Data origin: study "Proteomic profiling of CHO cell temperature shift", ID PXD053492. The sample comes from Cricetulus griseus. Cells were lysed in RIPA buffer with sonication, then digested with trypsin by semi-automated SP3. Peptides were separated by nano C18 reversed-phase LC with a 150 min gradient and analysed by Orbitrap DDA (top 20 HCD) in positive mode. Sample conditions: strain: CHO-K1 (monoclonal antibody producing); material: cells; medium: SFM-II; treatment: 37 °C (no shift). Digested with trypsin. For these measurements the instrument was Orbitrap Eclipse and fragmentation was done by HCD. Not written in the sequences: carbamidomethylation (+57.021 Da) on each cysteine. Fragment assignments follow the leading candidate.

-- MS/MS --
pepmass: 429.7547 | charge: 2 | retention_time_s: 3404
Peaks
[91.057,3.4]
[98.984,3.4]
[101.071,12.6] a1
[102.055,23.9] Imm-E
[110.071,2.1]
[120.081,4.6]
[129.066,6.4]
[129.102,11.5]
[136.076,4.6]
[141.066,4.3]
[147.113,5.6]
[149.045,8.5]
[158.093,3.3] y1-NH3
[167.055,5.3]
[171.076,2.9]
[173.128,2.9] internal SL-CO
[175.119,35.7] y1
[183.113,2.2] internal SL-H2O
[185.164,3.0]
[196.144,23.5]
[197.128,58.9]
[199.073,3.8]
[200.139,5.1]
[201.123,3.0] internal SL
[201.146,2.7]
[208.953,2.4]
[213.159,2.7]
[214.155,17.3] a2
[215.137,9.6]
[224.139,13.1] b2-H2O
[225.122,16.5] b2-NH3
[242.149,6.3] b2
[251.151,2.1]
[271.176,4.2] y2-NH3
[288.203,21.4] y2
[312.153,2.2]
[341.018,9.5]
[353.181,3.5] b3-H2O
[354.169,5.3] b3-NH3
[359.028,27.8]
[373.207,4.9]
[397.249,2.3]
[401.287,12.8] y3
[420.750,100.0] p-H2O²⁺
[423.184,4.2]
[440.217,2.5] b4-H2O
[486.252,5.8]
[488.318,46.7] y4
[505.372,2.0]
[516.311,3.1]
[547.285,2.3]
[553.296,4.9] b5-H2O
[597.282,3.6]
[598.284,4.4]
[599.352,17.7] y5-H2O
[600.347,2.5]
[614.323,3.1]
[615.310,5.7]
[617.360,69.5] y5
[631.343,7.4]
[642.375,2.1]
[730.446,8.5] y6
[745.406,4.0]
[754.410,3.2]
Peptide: QLESLIR
Reliability: 0.99
Alternatives: nothing close
PTMs: none; Mass error: -2.6 ppm; Explained intensity: 61%; Bonds covered: 6 of 6; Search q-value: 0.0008; Residues the ladder does not order: none